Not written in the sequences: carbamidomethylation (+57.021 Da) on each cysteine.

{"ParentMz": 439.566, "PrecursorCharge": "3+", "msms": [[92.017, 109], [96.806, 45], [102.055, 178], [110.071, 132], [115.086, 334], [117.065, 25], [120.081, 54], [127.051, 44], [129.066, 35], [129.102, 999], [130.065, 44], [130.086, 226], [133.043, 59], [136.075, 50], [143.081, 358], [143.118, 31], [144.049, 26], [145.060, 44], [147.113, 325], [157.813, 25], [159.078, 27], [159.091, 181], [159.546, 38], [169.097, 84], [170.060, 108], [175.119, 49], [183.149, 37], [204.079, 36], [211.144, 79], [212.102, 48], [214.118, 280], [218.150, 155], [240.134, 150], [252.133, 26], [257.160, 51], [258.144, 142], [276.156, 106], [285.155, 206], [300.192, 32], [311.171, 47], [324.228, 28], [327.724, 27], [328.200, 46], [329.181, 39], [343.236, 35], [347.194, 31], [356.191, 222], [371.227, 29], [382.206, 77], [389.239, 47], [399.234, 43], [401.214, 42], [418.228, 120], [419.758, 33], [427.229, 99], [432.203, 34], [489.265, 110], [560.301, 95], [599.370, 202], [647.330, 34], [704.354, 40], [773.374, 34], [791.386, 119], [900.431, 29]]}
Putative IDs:
#1 AAAAAAVSGSAAAEAK | almost certain
Formula: C54H93N17O21; Intensity explained: 69%; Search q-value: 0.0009; Species: Homo sapiens; Specificity: one end was not made by the enzyme; Order not shown by the fragments: none
Peak identities: 147.113 [y1] | 218.150 [y2] | 347.194 [y3] | 418.228 [y4] | 489.265 [y5] | 560.301 [y6] | 647.330 [y7] | 704.354 [y8] | 791.386 [y9] | 143.081 [b2] | 214.118 [b3] | 285.155 [b4] | 356.191 [b5] | 427.229 [b6] | 129.102 [y1-H2O] | 130.086 [y1-NH3] | 329.181 [y3-H2O] | 773.374 [y9-H2O] | 115.086 [a2] | 257.160 [a4] | 328.200 [a5] | 399.234 [a6] | 117.065 [int SG-CO] | 127.051 [int SG-H2O] | 145.060 [int SG] | 240.134 [int AVS-H2O] | 258.144 [int AVS] | 102.055 [imm(E)]

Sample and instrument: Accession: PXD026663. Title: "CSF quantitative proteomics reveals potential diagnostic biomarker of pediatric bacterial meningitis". The sample was taken from Homo sapiens. CSF 50 ul, RapigestSF denaturation, DTT reduction, IAM alkylation, overnight trypsin digestion, desalting; nanoLC (EASY-nLC 1000) Q Exactive Plus, 120 min gradient, DDA HCD. Sample conditions: material: cerebrospinal fluid. The peptides result from digestion with trypsin. Fragment m/z values are singly charged equivalents where a charge could be assigned, and as recorded otherwise.